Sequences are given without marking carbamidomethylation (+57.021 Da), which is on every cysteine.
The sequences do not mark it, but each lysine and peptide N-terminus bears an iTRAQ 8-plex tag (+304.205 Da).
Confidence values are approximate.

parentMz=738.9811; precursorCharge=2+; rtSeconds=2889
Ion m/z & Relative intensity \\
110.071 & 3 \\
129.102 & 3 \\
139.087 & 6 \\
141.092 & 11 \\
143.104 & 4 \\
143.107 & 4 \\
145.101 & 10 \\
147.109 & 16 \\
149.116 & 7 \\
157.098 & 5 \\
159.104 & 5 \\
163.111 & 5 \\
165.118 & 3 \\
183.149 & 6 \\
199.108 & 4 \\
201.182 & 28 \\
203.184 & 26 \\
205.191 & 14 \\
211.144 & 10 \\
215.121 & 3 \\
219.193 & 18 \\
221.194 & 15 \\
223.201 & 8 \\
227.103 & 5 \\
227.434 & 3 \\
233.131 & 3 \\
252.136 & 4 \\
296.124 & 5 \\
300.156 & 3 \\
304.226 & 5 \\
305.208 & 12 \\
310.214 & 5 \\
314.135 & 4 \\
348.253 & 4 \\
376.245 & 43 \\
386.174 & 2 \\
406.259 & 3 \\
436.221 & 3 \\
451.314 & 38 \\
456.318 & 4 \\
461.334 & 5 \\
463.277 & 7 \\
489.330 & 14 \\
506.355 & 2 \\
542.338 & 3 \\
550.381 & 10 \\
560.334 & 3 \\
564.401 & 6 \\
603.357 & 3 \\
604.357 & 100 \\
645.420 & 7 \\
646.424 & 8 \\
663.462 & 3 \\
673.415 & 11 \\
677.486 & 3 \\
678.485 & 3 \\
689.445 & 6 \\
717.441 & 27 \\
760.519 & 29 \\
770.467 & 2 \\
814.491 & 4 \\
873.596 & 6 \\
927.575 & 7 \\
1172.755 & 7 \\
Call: ALDIPLVK
Estimated probability: 0.99
Other possibilities: -
Formula: C55[13C]14H121N15[15N]2O17 | Calculated mass: 1475.9537 Da | Intensity explained: 51% | Cleavages seen: 7 of 7 | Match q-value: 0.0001 | Measured neutral mass: 1475.948 Da
Explained peaks:
183.149 int IP-CO
211.144 int IP
305.208 cleaved tag
348.253 a1
376.245 b1
451.314 y1
461.334 a2
489.330 b2
550.381 y2
604.357 b3
663.462 y3
689.445 a4
717.441 b4
760.519 y4
814.491 b5
873.596 y5
927.575 b6
Further peaks fit a co-eluting peptide: TGPLPPGPSPESIIIK, charge 3, m/z 737.77; its peaks: b2 463.277, b3 560.334, y2 564.401, b4 673.415, y3 677.486, b5 770.467

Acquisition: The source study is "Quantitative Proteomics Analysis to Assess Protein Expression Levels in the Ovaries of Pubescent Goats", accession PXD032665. Sample source (organism): Capra hircus. Experimental condition: strain: Anhui white goat; material: ovary; itraq mix: prepubertal and pubertal ovaries. Enzyme used for proteolysis: trypsin. Instrument for these spectra: Q Exactive HF.